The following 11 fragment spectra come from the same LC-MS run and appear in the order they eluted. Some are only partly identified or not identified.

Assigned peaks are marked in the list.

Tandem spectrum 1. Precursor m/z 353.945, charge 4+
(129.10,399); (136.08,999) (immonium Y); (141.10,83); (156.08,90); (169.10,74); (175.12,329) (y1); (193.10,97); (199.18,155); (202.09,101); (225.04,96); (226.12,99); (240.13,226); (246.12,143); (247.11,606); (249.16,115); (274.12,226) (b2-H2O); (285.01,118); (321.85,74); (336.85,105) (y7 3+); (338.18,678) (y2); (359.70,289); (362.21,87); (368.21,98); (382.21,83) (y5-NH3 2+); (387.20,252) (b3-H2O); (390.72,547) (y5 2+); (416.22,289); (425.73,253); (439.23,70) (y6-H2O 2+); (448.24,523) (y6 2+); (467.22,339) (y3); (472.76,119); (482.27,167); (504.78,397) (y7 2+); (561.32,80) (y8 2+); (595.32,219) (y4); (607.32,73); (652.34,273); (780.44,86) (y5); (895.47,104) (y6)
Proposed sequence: QYLLDK[Carbamidomethyl]KEYR (prob. 35%); alternatively QYLLDKK[Carbamidomethyl]EYR (prob. 35%)

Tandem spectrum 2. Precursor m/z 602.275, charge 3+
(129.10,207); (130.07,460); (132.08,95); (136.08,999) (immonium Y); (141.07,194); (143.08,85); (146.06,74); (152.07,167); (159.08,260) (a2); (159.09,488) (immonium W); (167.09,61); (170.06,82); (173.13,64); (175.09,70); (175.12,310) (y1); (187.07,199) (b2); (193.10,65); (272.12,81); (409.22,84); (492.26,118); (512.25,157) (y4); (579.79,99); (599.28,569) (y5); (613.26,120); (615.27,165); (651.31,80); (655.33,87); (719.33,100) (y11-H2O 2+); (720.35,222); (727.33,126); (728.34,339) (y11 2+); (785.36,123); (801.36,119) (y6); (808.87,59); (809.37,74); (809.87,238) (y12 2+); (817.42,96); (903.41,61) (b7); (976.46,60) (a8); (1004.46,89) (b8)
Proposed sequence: GEYPRWNTW[Oxidation]SSSYR (prob. 70%)

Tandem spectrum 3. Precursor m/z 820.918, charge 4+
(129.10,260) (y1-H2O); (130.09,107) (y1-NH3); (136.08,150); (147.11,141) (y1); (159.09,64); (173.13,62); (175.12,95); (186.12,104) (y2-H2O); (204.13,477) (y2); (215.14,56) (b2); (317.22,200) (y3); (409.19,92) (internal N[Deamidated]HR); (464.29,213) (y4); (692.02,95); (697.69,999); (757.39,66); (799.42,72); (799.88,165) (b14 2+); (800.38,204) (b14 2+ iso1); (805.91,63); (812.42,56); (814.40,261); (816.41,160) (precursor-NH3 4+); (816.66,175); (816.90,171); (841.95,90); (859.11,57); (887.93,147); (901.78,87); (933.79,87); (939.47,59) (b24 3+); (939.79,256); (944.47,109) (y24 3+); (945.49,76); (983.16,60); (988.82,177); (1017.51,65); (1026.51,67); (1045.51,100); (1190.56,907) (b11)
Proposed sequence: LTSFRPAAC[Carbamidomethyl]AN[Deamidated]HRDSRLTIFEQENFLGK as its M+1 isotope (prob. 40%); alternatively LTSFRPAAC[Carbamidomethyl]AN[Deamidated]HRDSRLTIFEQEN[Deamidated]FLGK (prob. 30%); alternatively LTSFRPAAC[Carbamidomethyl]AN[Deamidated]HRDSRLTIFEQ[Deamidated]ENFLGK (prob. 10%); alternatively LTSFRPAAC[Carbamidomethyl]ANHRDSRLTIFEQEN[Deamidated]FLGK as its M+1 isotope (prob. 5%)
Source protein: Beta-crystallin A4 (CRYBA4, P53673)

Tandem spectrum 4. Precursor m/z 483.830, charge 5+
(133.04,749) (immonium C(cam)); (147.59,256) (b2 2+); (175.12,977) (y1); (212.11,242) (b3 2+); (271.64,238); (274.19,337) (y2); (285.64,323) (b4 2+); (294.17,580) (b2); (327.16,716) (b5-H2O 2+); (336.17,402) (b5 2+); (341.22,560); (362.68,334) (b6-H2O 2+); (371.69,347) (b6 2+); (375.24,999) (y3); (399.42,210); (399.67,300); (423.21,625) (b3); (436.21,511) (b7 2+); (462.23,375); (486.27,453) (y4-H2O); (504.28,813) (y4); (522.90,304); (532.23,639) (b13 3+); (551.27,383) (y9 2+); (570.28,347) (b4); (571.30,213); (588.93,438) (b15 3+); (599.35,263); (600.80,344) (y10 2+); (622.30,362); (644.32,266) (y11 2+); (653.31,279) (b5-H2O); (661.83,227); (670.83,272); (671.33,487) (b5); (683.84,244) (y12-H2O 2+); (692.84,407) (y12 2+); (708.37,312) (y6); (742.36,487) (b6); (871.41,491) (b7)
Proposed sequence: RHEFTAEC[Carbamidomethyl]PSVLELGFETVR + a calcium ion in place of two protons (+37.947 Da) (site open) (prob. 90%)
Source protein: Beta-crystallin A4 (CRYBA4, P53673)

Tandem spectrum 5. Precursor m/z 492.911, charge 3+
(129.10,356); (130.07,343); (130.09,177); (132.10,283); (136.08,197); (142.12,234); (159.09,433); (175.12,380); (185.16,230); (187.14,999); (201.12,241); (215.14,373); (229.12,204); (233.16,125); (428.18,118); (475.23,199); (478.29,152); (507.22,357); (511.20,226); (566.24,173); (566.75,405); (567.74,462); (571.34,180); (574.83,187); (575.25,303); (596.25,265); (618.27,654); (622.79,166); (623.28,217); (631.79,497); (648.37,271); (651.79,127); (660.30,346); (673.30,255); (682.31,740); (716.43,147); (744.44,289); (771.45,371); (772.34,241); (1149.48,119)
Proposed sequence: no peptide assigned

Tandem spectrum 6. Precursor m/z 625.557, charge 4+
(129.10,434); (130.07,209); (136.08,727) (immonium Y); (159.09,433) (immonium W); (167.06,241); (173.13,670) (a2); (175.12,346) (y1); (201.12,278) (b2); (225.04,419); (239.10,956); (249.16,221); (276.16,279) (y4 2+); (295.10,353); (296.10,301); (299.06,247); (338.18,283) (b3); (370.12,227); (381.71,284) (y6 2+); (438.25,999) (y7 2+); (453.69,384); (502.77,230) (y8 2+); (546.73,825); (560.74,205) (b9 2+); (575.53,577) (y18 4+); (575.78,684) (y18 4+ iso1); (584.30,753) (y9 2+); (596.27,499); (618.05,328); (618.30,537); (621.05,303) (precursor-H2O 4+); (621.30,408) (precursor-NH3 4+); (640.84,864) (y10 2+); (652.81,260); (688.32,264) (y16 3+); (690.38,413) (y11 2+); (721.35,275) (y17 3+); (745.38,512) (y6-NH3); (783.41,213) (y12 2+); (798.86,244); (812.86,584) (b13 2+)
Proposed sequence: SLHVLEGC[Carbamidomethyl]WVLYELPNYRGR with a calcium ion in place of two protons (+37.947 Da) (unlocalised) (prob. 90%)
Source protein: Gamma-crystallin C (CRYGC, P07315)

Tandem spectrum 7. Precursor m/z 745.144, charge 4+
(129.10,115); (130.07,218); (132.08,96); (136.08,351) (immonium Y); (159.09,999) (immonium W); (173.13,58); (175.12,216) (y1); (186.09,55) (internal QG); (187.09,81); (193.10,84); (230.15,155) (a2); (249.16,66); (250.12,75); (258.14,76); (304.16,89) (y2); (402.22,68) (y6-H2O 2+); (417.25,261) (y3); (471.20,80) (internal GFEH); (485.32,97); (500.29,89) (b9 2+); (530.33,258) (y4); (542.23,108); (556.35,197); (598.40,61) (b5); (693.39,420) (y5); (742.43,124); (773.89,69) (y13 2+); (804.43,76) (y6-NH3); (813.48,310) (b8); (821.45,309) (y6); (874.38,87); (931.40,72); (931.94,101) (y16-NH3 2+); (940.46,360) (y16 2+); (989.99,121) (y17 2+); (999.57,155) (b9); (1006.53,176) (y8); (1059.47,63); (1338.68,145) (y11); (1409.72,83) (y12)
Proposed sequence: [Carbamidomethyl]-SLKVLSGAWVGFEHAGFQGQQYILER (prob. 50%); alternatively SLK[Carbamidomethyl]VLSGAWVGFEHAGFQGQQYILER (prob. 15%)

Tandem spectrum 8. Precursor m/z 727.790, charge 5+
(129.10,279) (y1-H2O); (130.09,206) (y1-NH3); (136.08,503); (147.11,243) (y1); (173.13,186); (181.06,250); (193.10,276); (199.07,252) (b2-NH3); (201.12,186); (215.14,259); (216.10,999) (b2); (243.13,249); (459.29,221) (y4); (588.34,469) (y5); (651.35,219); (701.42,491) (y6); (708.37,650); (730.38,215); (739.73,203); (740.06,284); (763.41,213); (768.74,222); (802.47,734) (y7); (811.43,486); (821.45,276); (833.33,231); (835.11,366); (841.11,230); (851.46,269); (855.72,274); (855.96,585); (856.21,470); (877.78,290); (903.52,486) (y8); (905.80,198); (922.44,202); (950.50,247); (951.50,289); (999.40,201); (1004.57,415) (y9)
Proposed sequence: SQLEEGREVLSHLQAQRVELQAQTTTLEQAIK as its M+1 isotope (prob. 25%); alternatively SQLEEGREVLSHLQAQRVELQ[Deamidated]AQTTTLEQAIK (prob. 20%); alternatively SQLEEGREVLSHLQ[Deamidated]AQRVELQAQTTTLEQAIK (prob. 15%); alternatively SQLEEGREVLSHLQAQ[Deamidated]RVELQAQTTTLEQAIK (prob. 15%)

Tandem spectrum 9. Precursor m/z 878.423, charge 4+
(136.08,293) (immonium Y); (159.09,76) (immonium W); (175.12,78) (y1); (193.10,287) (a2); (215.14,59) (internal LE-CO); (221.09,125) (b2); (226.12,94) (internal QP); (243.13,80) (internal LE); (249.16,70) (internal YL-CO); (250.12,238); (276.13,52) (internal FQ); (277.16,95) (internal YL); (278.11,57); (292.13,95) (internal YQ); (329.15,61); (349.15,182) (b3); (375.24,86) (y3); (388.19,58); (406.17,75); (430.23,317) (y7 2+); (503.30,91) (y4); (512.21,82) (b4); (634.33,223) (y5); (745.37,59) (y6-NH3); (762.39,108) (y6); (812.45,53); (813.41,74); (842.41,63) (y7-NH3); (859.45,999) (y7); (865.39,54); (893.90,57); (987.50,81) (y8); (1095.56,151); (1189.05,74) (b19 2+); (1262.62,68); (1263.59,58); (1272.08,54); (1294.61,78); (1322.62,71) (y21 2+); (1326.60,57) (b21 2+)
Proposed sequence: GYQYLLEPGDFRH[Carbamidomethyl]WNEWGAFQPQMQSLR (prob. 20%); alternatively GYQYLLEPGD[Carbamidomethyl]FRHWNEWGAFQPQMQSLR (prob. 10%); alternatively GYQYLLEPGDFRHWNE[Carbamidomethyl]WGAFQPQMQSLR (prob. 5%)

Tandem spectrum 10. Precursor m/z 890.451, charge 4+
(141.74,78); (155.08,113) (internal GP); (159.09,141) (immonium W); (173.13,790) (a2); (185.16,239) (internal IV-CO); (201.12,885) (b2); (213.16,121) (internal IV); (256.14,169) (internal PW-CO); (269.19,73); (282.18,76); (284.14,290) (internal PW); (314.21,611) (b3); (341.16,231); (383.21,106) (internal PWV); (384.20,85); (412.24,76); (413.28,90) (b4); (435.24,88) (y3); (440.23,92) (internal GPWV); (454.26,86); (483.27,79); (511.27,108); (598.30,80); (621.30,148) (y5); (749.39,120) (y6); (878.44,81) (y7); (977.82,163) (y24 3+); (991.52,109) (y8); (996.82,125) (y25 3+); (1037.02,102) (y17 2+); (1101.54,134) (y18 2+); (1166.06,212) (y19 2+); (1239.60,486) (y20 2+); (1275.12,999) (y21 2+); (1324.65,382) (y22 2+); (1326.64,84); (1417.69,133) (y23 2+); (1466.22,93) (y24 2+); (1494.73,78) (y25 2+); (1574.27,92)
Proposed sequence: SIIVSAGPWVAFEQ[Deamidated]SNFRGEMFILEKGEYPR (prob. 90%); alternatively SIIVSAGPWVAFEQSN[Deamidated]FRGEMFILEKGEYPR (prob. 5%)
Formula: C164H244N40O47S | Backbone bonds with an ion: 17 of 30 | Source protein: Beta-crystallin B1 (CRYBB1, P53674) | Order not shown by the fragments: S1-I2, S5-A6, S15-I23, G27-E28, Y29-R31

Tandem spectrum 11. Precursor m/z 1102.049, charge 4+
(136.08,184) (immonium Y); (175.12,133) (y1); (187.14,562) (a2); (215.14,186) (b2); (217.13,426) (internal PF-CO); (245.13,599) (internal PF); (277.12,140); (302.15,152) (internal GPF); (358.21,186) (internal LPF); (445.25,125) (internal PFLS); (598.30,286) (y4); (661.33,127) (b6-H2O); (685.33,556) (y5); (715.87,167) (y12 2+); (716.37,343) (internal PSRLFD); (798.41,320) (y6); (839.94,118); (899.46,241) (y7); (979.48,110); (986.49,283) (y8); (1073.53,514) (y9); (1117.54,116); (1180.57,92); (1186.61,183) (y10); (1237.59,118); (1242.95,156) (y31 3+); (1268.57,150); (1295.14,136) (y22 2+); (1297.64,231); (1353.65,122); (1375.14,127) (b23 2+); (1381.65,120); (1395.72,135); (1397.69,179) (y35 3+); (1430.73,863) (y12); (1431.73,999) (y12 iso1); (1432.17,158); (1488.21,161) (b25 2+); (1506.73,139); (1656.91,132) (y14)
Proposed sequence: TLGPFYPSRLFDQFFGEGLFEYDLLPFLSSTISPYYR, carrying a sodium ion in place of a proton (+21.982 Da) at an undetermined site (prob. 40%)

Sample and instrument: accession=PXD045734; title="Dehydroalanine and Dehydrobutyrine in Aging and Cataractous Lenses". In terms of species, the sample is from Homo sapiens. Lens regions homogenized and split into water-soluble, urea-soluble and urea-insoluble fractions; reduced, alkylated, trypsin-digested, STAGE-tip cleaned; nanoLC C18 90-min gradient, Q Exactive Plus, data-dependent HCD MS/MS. Conditions of this sample: material: lens fiber cells; extract: urea-insoluble fraction; lens region: outer nucleus. Protease used: trypsin. Fragmentation was carried out by HCD.